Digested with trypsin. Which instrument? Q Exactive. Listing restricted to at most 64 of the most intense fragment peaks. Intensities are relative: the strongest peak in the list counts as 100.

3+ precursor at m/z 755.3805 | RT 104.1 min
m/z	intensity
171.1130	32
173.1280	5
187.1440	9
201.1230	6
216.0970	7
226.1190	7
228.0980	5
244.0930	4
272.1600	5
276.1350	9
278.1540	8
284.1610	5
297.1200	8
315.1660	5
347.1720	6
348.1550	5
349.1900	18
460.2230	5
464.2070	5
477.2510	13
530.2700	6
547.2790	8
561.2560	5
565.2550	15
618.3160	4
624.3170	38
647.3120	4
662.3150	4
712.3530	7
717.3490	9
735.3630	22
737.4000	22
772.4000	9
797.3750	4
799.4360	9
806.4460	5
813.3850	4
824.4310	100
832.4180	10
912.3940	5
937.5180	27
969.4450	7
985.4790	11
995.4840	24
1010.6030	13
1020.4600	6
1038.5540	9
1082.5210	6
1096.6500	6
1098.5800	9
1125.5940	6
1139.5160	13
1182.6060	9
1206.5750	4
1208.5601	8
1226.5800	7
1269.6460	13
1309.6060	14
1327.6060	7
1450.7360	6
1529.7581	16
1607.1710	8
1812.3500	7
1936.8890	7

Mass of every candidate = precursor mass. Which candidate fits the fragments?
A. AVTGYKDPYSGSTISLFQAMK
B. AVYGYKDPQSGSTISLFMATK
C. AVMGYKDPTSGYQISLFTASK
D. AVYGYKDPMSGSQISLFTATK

A fits best.

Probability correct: 99%
Peaks accounted for: 171.1130: b2 | 173.1280: int. VT-CO | 201.1230: int. VT | 272.1600: b3 | 276.1350: int. FQ | 278.1540: y2 | 347.1720: int. FQA | 348.1550: int. PYS | 349.1900: y3 | 460.2230: y4-NH3 | 477.2510: y4 | 561.2560: b11-H2O++ | 624.3170: y5 | 712.3530: b14-NH3++ | 717.3490: b7-H2O | 735.3630: b7 | 737.4000: y6 | 824.4310: y7 | 832.4180: b8 | 937.5180: y8 | 985.4790: b19-NH3++ | 995.4840: b9 | 1038.5540: y9 | 1082.5210: b10 | 1125.5940: y10 | 1139.5160: b11 | 1182.6060: y11 | 1208.5601: b12-H2O | 1226.5800: b12 | 1269.6460: y12 | 1309.6060: b13-H2O | 1327.6060: b13 | 1529.7581: y14